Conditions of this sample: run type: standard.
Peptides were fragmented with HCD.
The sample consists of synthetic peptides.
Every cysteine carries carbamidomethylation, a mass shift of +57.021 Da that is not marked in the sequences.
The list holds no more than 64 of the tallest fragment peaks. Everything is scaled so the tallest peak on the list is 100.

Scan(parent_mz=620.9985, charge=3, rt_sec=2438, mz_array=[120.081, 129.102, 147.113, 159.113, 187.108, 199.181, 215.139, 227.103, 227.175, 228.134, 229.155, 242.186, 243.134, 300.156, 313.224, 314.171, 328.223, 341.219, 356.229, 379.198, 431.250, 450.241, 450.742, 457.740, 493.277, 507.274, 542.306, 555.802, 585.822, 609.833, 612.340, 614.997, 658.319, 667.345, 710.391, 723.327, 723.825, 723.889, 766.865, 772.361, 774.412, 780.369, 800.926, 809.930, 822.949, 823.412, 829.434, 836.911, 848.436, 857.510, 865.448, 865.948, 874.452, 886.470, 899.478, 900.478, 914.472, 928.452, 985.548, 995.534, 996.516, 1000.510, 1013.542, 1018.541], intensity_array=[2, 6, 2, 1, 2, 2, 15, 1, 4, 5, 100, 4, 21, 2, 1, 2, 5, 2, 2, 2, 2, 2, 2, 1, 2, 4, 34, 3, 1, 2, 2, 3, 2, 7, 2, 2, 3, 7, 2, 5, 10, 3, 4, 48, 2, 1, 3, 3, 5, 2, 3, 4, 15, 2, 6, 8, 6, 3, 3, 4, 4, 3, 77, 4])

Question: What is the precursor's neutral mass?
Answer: Multiplying (m/z − 1.00728) by 3 gives a neutral mass of 1859.974 Da.

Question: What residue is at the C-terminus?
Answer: K, lysine.

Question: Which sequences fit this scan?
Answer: IEATLDSLGISDELKEK (confidence 99%)

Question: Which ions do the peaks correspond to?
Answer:
y1 147.113
y7 848.436
y9 1018.541
y11++ 609.833
y12++ 667.345
y13++ 723.889
y14++ 774.412
y15++ 809.930
y16++ 874.452
b2 243.134
b3 314.171
y1-H2O 129.102
y15-H2O++ 800.926
y16-H2O++ 865.448
b10-H2O 995.534
a2 215.139
precursor-H2O+++ 614.997
int(LK) 242.186
y16-H2O++ iso1 865.948